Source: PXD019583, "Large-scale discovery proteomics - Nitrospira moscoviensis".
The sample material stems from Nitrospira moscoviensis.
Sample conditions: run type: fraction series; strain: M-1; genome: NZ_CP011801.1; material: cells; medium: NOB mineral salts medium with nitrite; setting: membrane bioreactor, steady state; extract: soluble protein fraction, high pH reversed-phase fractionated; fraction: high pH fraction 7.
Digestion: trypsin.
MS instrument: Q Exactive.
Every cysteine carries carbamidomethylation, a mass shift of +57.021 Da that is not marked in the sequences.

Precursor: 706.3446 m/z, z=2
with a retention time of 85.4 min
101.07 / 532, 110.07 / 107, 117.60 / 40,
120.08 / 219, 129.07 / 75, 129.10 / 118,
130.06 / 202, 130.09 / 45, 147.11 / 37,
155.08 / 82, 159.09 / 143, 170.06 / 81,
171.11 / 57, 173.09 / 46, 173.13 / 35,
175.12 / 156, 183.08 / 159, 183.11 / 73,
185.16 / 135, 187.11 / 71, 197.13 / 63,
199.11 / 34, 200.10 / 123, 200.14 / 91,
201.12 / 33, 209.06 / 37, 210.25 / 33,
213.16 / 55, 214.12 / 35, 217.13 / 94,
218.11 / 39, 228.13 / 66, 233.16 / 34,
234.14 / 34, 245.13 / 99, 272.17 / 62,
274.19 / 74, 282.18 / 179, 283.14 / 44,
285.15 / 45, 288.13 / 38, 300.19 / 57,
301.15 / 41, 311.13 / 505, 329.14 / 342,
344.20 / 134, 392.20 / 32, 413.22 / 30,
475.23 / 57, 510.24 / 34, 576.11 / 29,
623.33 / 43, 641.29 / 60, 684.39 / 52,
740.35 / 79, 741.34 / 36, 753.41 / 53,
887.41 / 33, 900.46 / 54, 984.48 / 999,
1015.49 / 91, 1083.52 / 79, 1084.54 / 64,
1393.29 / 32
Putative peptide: EAQVPFVMMGFR
Confidence in the match: 99%
Could also be: none
Chemical formula: C64H98N16O16S2; Precursor mass error: -2.9 ppm; Source protein: Putative Zn-dependent peptidase, M16 family (NITMOv2_4176, A0A0K2GHZ8); Protein positions: 266-277; Observed mass: 1410.675 Da
Fragment matches: 984.48 -> y_8 | 101.07 -> immonium Q | 311.13 -> b_3-H2O | 329.14 -> b_3 | 120.08 -> immonium F | 183.08 -> b_2-H2O | 175.12 -> y_1 | 344.20 -> int. VPF | 200.10 -> int. AQ | 245.13 -> int. PF | 217.13 -> int. PF-CO | 200.14 -> int. QV-CO | 740.35 -> y_6 | 228.13 -> int. QV | 197.13 -> int. VP | 641.29 -> y_5 | 475.23 -> int. PFVM | 173.09 -> a_2 | 301.15 -> a_3 | 510.24 -> y_4 | 887.41 -> y_7